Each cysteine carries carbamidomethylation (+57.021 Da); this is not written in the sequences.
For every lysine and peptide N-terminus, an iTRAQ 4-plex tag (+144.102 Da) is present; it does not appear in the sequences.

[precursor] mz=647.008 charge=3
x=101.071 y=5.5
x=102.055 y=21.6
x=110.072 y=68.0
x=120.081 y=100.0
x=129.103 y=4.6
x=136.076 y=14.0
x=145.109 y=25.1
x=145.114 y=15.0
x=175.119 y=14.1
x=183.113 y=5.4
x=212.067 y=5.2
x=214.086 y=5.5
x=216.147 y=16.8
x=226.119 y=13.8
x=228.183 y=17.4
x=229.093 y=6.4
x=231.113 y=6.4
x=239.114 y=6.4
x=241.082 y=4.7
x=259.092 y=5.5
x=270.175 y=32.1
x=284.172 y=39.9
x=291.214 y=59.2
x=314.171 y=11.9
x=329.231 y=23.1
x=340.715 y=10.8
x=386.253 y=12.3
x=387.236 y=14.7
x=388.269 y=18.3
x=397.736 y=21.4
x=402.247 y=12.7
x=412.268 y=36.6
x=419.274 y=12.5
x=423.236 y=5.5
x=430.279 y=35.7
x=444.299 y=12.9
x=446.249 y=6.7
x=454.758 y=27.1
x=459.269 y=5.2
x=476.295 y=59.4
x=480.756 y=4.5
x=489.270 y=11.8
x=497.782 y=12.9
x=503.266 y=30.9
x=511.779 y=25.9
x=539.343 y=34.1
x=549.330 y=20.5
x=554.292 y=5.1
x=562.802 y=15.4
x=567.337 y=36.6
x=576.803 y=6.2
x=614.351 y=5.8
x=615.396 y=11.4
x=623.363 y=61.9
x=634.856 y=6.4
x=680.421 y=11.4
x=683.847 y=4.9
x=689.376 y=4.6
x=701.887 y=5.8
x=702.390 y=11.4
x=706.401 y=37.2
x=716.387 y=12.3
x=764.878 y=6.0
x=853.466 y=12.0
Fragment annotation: 120.08 (Imm-F), 110.07 (Imm-H), 623.36 (y4), 476.30 (y3), 291.21 (y1), 284.17 (b4(2+)), 706.40 (y5-CH4SO), 412.27 (b3-H2O), 567.34 (b4), 430.28 (b3), 539.34 (a4), 503.27 (b8-NH3(2+)), 454.76 (b7(2+)), 511.78 (b8(2+)), 145.11 (whole tag), 329.23 (b2), 397.74 (b6(2+)), 549.33 (b4-H2O), 216.15 (b1), 402.25 (y2-NH3), 419.27 (y2), 853.47 (y6-CH4SO), 680.42 (b5), 340.72 (b5(2+)), 446.25 (b7-NH3(2+)), 239.11 (int. TH), 229.09 (int. NN), 576.80 (b9-NH3(2+)), 101.07 (Imm-Q), 459.27 (y3-NH3)
Top hit: AITHLNNNFM[Oxidation]FGQK - almost certain
Chemical formula: C81[13C]6H135N23[15N]2O23S
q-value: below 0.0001
Observed mass: 1938.002 Da
Order taken from the database: F9-M10

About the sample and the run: In terms of species, the sample is from Mus musculus. Urea/thiourea lysis, reduction/alkylation, trypsin digestion, 4-plex iTRAQ labelling, phosphopeptide enrichment into single, multi and non-phosphorylated pools, offline HILIC fractionation (10 fractions), DDA on Q Exactive Plus. The sample: material: primary astrocytes; extract: singly phosphorylated peptides; fraction: 2. The digest was prepared with trypsin.